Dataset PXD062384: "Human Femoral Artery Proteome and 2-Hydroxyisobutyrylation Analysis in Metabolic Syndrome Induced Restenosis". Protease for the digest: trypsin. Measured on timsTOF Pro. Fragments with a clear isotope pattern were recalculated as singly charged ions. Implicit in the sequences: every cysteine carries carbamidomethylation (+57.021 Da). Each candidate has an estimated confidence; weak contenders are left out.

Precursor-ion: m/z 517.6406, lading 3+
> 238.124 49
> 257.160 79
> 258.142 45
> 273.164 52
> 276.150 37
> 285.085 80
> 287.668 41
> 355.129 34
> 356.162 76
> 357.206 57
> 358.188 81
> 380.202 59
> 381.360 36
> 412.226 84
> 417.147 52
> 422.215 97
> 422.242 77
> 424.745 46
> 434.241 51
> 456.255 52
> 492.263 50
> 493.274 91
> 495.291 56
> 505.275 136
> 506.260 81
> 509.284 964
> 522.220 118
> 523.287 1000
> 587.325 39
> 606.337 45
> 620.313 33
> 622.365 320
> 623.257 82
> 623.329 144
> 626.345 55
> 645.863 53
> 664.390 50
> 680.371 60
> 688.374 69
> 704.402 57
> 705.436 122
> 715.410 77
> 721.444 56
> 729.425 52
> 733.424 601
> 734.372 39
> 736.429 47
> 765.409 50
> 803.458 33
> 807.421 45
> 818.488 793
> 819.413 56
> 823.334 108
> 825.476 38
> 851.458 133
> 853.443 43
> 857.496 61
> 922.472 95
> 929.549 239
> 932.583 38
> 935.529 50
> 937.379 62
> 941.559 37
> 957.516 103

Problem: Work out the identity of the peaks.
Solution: y(3) = 412.226, y(4) = 509.284, y(5) = 622.365, y(6) = 721.444, y(7) = 818.488, b(4) = 422.242, b(5) = 523.287, b(7) = 733.424, b(9) = 929.549, y(2)-H2O = 257.160, y(2)-NH3 = 258.142, y(4)-NH3 = 492.263, y(6)-NH3 = 704.402, b(5)-H2O = 505.275, b(5)-NH3 = 506.260, b(7)-H2O = 715.410, a(5) = 495.291

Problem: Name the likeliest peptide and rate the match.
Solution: PPVQTPLPVIPHQK - secure

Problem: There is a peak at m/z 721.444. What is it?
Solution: m/z 721.444 is labelled y(6), which refers to the last 6 residues (VIPHQK), charge 1+.